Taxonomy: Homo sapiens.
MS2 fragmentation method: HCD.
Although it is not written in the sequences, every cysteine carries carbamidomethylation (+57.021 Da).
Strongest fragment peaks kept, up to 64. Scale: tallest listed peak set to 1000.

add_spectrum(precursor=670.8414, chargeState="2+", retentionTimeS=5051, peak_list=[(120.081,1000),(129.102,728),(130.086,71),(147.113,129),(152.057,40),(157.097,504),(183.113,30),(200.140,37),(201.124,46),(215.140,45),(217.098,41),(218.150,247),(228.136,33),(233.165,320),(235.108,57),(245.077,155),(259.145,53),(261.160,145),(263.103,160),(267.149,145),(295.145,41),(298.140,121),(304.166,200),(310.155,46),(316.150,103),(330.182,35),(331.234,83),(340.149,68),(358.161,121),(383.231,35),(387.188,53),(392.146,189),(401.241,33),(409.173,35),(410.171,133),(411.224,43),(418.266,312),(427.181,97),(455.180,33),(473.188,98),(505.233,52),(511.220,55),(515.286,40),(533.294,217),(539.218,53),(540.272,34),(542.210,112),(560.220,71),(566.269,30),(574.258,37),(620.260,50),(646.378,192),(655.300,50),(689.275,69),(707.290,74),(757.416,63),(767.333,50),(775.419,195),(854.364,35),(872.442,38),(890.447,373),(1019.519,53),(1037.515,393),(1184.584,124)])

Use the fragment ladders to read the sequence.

The precursor appears at m/z 670.8414 with charge 2+; its neutral mass is 1339.668 Da.

The y series is read from the C-terminus and starts from water plus a proton (19.018):
y1 147.113: +128.095 = K
y2 218.150: +71.037 = A
y3 331.234: +113.084 = L/I
y4 418.266: +87.032 = S
y5 533.294: +115.028 = D
y6 646.378: +113.084 = L/I
y7 775.419: +129.041 = E
y8 890.447: +115.028 = D
y9 1037.515: +147.068 = F
y10 1184.584: +147.069 = F
Between the last y ion and the whole peptide (MH+): 156.09 = a mass that would fit R, or G + V

b series, N-terminal end first, starting from the mass of a proton (1.007):
b? 157.097: +156.090 = a mass that would fit R, or G + V
b? 304.166: +147.069 = F

From these steps alone: {156.090}FFDELDSLAK. I and L are not distinguished.

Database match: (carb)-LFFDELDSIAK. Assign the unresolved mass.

156.090 Da is (carb)-L, whose residues add up to 156.090.
The whole peptide comes to 1339.666 Da, against 1339.668 measured.

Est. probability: 99%
Peak assignments:
  147.113 y1
  218.150 y2
  331.234 y3
  418.266 y4
  533.294 y5
  267.149 y5²⁺
  646.378 y6
  775.419 y7
  890.447 y8
  1037.515 y9
  1184.584 y10
  157.097 b1
  304.166 b2
  130.086 y1-NH3
  200.140 y2-H2O
  201.124 y2-NH3
  401.241 y4-NH3
  515.286 y5-H2O
  757.416 y7-H2O
  872.442 y8-H2O
  129.102 a1
  235.108 int. FD-CO
  245.077 int. DE
  263.103 int. FD
  295.145 int. FF
  298.140 int. LDS-H2O
  316.150 int. LDS
  340.149 int. DEL-H2O
  358.161 int. DEL
  387.188 int. DSIA
  392.146 int. FDE
  410.171 int. FFD
  473.188 int. DELD
  505.233 int. FDEL
  539.218 int. FFDE
  120.081 imm F